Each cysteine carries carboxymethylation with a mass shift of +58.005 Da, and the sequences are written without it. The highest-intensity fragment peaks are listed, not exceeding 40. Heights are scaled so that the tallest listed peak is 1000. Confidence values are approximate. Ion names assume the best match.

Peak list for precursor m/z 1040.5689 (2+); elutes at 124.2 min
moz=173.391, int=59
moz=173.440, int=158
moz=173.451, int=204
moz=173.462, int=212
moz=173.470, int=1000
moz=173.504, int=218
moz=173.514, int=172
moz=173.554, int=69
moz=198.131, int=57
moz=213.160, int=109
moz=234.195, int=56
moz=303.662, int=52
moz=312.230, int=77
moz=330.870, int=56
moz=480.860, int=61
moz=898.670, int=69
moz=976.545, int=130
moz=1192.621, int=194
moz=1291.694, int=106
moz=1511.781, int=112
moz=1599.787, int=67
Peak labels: 1192.621 y(10), 976.545 y(8), 1511.781 y(13), 213.160 b(2), 1291.694 y(11), 312.230 b(3)
Possible peptides:
1) VLVLGSGYVSEPVLEYLSR | very likely, 90%
Mods: none
Calculated monoisotopic mass: 2079.1252 Da
Matched intensity: 22%
Cleavages seen: 6 of 18
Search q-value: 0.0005
Precursor neutral mass: 2079.123 Da
Residues whose order the peaks leave open: V1-L2, L4-S6, G7-Y8, S10-E11, P12-R19

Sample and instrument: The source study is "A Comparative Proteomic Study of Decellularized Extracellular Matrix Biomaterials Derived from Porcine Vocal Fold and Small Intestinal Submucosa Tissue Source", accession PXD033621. Taxon: Sus scrofa. Vocal fold dECM made by NaCl lysis, nuclease and isopropanol washes, then cryomilling. Lysates run as a single stacking gel band, reduced with DTT, alkylated with iodoacetic acid, trypsin digested. Nano-LC C18 3 h gradient, Orbitrap Fusion, HCD top speed. Recorded for this sample: material: vocal fold; treatment: decellularized. Proteins were cut into peptides with trypsin. Spectra from Orbitrap Fusion.